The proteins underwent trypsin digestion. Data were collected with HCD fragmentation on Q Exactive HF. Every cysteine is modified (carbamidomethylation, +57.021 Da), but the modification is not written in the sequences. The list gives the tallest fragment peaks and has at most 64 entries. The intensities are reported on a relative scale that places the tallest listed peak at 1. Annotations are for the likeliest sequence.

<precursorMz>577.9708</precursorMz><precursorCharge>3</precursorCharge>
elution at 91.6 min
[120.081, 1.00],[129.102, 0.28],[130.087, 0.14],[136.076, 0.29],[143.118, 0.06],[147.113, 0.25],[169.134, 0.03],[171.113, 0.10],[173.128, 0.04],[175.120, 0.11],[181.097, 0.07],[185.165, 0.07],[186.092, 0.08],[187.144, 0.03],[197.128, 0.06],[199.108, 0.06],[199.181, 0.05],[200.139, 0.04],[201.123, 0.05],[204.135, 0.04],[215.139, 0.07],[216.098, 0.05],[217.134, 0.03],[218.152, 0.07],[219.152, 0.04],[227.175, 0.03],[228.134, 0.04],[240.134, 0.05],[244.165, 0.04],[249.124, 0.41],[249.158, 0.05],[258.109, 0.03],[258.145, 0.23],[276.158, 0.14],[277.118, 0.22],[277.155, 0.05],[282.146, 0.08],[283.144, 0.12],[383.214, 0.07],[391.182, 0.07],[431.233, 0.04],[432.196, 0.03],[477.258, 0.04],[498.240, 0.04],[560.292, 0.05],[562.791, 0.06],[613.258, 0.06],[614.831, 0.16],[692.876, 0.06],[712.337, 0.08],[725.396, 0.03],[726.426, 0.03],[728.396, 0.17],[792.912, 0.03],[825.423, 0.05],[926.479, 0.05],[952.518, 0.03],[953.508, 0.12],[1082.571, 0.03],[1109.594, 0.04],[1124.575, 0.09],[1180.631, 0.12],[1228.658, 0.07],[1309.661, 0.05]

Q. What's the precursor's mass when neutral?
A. From (m/z − 1.00728) × 3 we get 1730.891 Da.

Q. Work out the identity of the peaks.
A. y_1 147.113, y_2 276.158, y_3 391.182, y_10 1228.658, y_12++ 692.876, y_13++ 728.396, y_14++ 792.912, b_2 277.118, y_1-H2O 129.102, y_1-NH3 130.087, y_2-H2O 258.145, b_9-H2O 953.508, b_9-H2O++ 477.258, b_10-H2O 1082.571, a_2 249.124, int. VP-CO 169.134, int. PT-CO 171.113, int. PT-H2O 181.097, int. VP 197.128, int. PT 199.108, int. AGV 228.134, int. EQ 258.109, int. PTRIEQ 725.396, imm F 120.081

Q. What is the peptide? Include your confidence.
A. FEAGVPTRIEQIDEK, near certain

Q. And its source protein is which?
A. Thioredoxin reductase 1 (trxr-1, Q17745, Caenorhabditis elegans), residues 408 to 422.

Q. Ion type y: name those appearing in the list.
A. y1, y2, y3, y10, y12, y13 and y14.